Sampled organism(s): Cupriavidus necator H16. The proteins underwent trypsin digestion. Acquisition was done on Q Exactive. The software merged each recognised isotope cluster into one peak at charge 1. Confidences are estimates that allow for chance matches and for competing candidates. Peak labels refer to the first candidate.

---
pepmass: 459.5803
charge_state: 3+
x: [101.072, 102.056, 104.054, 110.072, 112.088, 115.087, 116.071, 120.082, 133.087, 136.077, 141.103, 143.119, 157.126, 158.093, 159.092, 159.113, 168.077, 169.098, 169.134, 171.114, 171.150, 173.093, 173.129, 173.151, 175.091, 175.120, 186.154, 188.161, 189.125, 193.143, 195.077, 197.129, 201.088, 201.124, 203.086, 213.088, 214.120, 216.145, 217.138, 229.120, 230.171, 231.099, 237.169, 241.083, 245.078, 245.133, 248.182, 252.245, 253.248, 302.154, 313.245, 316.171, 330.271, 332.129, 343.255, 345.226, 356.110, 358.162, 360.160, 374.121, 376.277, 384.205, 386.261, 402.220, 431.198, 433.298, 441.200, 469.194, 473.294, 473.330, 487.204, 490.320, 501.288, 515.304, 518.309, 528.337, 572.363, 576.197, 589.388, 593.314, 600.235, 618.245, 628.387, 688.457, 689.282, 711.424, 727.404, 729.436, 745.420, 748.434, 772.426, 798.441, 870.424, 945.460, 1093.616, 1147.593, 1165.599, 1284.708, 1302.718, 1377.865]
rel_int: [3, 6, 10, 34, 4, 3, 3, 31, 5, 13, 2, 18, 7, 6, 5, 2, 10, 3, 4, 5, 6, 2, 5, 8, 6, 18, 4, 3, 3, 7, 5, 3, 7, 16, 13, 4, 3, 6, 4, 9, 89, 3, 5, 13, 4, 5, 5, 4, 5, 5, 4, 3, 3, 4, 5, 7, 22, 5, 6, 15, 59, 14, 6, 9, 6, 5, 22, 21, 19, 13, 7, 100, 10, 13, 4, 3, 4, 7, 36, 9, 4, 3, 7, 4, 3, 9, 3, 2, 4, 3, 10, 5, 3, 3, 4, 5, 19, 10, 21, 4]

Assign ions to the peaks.
y_1 +K(tmt) at 376.277 | y_2 +N at 490.320 | y_3 +V at 589.388 | y_4 +V at 688.457 | b_3 +EED at 374.121 | b_4 +I at 487.204 | b_5 +M at 618.245 | b_6 +A at 689.282 | y_2-17 at 473.294 | y_3-17 at 572.363 | b_2-18 at 241.083 | b_3-18 at 356.110 | b_4-18 at 469.194 | b_5-18 at 600.235 | a_1 at 102.056 | a_2 at 231.099 | internal-MAV at 302.154 | internal-IMA at 316.171 | internal-EDI at 358.162 | internal-DIM at 360.160 | internal-DIMA at 431.198 | imm M at 104.054 | tag ion at 230.171

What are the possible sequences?
EEDIMAVVNK(tmt) [confident]

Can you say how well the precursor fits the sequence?
With a calculated m/z of 459.5813, the error comes to -2.1 ppm.